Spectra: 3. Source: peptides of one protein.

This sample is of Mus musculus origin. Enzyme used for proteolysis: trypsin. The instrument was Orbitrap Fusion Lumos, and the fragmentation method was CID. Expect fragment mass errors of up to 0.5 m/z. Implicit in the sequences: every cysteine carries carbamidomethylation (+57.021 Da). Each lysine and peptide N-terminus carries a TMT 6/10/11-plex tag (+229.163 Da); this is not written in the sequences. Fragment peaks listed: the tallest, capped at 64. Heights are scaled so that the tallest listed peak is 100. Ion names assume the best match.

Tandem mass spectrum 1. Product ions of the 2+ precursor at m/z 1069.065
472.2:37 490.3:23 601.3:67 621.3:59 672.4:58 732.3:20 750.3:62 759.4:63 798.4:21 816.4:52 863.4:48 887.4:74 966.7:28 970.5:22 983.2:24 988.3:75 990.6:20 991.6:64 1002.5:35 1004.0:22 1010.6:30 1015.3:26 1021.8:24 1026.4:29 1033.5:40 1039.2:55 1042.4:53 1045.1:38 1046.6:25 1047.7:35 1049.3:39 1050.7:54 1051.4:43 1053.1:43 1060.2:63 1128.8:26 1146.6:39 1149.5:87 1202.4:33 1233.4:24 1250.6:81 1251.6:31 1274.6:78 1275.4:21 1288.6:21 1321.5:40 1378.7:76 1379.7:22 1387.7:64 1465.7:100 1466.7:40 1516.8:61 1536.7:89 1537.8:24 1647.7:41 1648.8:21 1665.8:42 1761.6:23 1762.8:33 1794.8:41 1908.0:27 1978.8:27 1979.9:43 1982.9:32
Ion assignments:
490.3  y2
621.3  y3
750.3  y4
863.4  y5
991.6  y6
1149.5  y8
1250.6  y9
1321.5  y10
1378.7  y11
1465.7  y12
1536.7  y13
1665.8  y14
1794.8  y15
472.2  b2
601.3  b3
672.4  b4
759.4  b5
816.4  b6
887.4  b7
988.3  b8
1146.6  b10
1274.6  b11
1387.7  b12
1516.8  b13
1647.7  b14
732.3  y4-H2O
798.4  b6-H2O
970.5  b8-H2O
1060.2  precursor-H2O++
1251.6  y9 isotope
1275.4  b11 isotope
1379.7  y11 isotope
1466.7  y12 isotope
1537.8  y13 isotope
1648.8  b14 isotope
Candidates:
1. LEEASGATSAQIEMNK: 0.99

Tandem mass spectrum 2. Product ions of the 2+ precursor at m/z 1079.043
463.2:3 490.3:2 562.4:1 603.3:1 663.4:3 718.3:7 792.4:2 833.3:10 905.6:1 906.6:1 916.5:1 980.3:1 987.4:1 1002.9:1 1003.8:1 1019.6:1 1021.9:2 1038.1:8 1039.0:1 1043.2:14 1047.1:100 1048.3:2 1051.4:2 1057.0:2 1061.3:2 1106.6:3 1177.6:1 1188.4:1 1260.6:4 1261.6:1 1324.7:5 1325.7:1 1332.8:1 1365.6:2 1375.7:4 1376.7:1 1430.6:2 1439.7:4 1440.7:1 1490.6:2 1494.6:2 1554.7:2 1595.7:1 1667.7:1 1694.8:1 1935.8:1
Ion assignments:
463.2  y2
663.4  y4
792.4  y5
905.6  y6
1106.6  y8
1324.7  y10
1439.7  y11
490.3  b2
603.3  b3
718.3  b4
833.3  b5
1051.4  b7
1365.6  b10
1494.6  b11
1595.7  b12
1694.8  b13
906.6  y6 isotope
1325.7  y10 isotope
1440.7  y11 isotope
Candidates:
1. MEIDDM(ox)ASNIETVSK: 0.99

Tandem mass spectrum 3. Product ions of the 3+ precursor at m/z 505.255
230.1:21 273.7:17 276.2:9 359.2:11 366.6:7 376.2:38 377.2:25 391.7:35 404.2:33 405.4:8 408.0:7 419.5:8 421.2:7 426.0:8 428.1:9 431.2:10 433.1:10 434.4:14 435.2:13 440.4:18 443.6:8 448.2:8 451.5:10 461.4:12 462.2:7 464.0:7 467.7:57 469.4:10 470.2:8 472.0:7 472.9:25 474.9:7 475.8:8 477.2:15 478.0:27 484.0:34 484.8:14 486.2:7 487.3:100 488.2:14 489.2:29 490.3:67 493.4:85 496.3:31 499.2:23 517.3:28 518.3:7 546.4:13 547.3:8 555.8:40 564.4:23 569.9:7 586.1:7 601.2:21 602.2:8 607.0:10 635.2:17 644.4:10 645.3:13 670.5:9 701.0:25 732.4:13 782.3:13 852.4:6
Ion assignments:
276.2  y2
404.2  y3
517.3  y4
645.3  y5
732.4  y6
366.6  y6++
440.4  y7++
359.2  b1
635.2  b3
782.3  b4
555.8  b7++
670.5  b9++
490.3  b6-H2O++
405.4  y3 isotope
518.3  y4 isotope
Candidates:
1. EFEM(ox)SQLQTR: 0.99

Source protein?
Myosin, heavy polypeptide 13, skeletal muscle (Myh13, B1AR69).